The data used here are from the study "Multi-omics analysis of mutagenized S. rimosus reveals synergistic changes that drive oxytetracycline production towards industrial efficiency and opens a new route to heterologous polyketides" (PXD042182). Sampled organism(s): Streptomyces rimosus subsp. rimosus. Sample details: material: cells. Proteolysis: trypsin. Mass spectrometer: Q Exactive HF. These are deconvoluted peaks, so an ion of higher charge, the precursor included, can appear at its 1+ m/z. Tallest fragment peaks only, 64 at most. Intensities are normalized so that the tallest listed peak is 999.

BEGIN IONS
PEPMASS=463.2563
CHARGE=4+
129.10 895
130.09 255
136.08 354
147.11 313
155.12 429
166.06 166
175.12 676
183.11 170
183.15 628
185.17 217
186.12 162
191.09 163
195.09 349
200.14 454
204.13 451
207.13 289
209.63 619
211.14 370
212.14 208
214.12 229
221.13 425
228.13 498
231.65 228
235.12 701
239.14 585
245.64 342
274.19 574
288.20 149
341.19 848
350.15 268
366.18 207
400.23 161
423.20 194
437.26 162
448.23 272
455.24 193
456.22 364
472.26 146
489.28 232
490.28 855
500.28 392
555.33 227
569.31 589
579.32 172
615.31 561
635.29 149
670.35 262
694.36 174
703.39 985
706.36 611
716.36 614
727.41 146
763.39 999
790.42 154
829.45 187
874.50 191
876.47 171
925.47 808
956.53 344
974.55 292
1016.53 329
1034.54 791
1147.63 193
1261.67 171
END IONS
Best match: [+26.0157]-TKPHVNIGTIGHIDHGK
Est. probability: 85%
Other candidates: another sequence or form (15%)
Monoisotopic mass: 1848.9959 Da; Matched intensity: 57%; Cleavages seen: 12 of 16; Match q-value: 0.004; Protein match: Elongation factor Tu (tuf2, A0ABY3Z539); Residues: 9-25; Taxon: Streptomyces rimosus
Ion assignments: 129.10: y1-H2O, 130.09: y1-NH3, 147.11: y1, 186.12: y2-H2O, 195.09: int. GH, 200.14: int. NI-CO, 204.13: y2, 207.13: int. PH-CO, 214.12: int. VN, 228.13: int. NI, 235.12: int. PH, 239.14: b2-NH3, 245.64: b4++, 341.19: y3, 366.18: int. HID, 400.23: b7-NH3++, 423.20: int. GHID, 448.23: int. PHVN, 456.22: y4, 490.28: b4, 569.31: y5, 703.39: b6, 706.36: y6, 763.39: y7, 876.47: y8, 956.53: b9-H2O, 974.55: b9, 1016.53: y10-H2O, 1034.54: y10, 1147.63: y11, 1261.67: y12